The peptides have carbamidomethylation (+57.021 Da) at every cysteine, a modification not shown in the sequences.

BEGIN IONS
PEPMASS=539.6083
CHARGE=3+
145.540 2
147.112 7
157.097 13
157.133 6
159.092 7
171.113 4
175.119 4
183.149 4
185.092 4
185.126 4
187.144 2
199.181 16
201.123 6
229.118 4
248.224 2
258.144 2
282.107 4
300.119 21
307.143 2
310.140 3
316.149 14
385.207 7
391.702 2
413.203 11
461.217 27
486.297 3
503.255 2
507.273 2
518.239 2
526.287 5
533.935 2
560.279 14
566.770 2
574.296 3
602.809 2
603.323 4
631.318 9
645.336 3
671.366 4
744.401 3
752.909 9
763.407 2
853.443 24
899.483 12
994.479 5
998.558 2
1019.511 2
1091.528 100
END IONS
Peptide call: PSDILPPDHALPGCK [99%]
Mods: only the fixed ones
Formula: C71H113N19O22S
Explained intensity: 67%
Backbone bonds with an ion: 11 of 14
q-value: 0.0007
Neutral mass: 1615.803 Da
What each peak is:
147.112 y1
157.097 a2
157.133 AL-CO internal
185.092 b2
185.126 AL internal
201.123 DI-CO internal
229.118 DI internal
282.107 b3-H2O
300.119 b3
307.143 y2
310.140 PPD internal
316.149 SDI internal
385.207 a4
391.702 y7^2
413.203 b4
461.217 y4
526.287 b5
533.935 prec-NH3^3
574.296 y5
602.809 y11^2
631.318 PPDHAL internal
645.336 y6
994.479 y9
1091.528 y10

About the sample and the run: Sampled organism(s): Caenorhabditis elegans. Recorded for this sample: material: whole worm lysate, RNA bait pulldown; time: gravid adult; medium: NGM plates with E. coli HB101. Cleavage enzyme: trypsin. The data come from Q Exactive. Fragment m/z values are singly charged equivalents where a charge could be assigned, and as recorded otherwise.